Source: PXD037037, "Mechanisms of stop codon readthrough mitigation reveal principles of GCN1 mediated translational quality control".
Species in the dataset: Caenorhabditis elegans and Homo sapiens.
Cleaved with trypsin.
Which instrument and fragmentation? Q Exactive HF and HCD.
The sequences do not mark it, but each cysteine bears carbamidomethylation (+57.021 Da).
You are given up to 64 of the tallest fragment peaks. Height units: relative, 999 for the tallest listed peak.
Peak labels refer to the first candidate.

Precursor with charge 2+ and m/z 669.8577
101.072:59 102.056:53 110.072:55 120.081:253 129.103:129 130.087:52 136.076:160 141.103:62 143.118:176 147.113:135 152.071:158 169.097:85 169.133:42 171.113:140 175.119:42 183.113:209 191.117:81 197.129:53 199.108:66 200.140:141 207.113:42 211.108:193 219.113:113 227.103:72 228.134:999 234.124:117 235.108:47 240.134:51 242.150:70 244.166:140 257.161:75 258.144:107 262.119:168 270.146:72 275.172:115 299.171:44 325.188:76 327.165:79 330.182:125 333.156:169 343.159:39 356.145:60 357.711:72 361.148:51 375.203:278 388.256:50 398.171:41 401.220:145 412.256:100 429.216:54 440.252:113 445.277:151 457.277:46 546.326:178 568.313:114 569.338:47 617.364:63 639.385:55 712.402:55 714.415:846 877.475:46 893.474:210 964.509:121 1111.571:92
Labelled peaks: -
Hits: unknown
Precursor neutral mass: 1337.701 Da